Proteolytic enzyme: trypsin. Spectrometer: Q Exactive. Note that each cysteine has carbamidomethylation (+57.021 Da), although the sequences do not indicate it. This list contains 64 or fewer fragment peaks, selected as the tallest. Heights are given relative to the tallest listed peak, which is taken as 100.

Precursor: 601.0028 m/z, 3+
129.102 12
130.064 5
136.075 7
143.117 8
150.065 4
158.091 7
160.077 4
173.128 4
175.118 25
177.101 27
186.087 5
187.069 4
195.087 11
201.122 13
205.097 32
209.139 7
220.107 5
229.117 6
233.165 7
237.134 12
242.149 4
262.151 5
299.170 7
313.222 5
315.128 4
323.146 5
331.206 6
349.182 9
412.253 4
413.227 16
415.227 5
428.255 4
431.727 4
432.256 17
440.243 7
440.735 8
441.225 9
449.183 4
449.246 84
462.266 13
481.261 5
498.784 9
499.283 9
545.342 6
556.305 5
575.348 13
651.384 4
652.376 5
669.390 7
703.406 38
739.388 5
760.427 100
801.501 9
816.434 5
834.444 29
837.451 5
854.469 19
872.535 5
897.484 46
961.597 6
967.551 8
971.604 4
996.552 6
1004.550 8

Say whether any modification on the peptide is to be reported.
No modifications to list.

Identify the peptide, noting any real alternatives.
KLADQIQGIMTGITGVR
Match probability: 99%

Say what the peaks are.
y1-17 = 158.091, y1 = 175.118, internal IQG = 299.170, b3 = 313.222, internal ADQ = 315.128, y3 = 331.206, internal IQGI = 412.253, y4-17 = 415.227, y4 = 432.256, y5 = 545.342, b5 = 556.305, b6-18 = 651.384, b6 = 669.390, y7 = 703.406, y8-18 = 816.434, y8 = 834.444, b8 = 854.469, b9 = 967.551, y10 = 1004.550

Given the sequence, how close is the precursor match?
theoretical_mz=601.0049; error=-3.4 ppm.